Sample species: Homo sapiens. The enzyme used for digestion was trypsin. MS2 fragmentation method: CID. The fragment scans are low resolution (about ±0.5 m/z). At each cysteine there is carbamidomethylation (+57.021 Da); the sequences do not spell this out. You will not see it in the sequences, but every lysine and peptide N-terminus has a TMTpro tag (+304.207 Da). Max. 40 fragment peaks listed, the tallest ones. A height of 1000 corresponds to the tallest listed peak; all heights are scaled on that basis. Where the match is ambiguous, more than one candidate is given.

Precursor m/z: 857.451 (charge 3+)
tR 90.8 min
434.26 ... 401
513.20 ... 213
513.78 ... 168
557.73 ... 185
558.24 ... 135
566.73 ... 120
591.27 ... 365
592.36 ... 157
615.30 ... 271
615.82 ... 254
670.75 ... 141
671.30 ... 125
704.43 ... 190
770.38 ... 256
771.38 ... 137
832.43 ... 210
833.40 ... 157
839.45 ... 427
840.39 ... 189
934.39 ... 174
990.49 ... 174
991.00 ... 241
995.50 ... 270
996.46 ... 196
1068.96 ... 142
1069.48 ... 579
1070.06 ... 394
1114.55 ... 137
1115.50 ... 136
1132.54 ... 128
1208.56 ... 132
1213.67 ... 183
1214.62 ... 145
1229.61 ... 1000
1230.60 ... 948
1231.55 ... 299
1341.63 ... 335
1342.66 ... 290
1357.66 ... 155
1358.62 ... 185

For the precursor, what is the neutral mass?
2569.331 Da, the result of (m/z minus 1.00728) times 3.

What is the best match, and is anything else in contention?
EPPAASWAVQPHYQLPTAFR
Estimated confidence: 99%
Alternative assignments: none

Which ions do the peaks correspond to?
y10 (1229.61), y10 isotope (1230.60), y19^2 (1069.48), b6-18 (839.45), b1 (434.26), y5 (591.27), b10 (1341.63), b10 isotope (1342.66), y10^2 (615.30), y8 (995.50), b5 (770.38), b15^2 (991.00), y7 (832.43), y8 isotope (996.46), y6 (704.43), b6-18 isotope (840.39), b9 (1213.67), b14^2 (934.39), y5 isotope (592.36), y11 (1357.66), b9 isotope (1214.62), b8 (1114.55), b5 isotope (771.38), y9 (1132.54), y9^2 (566.73)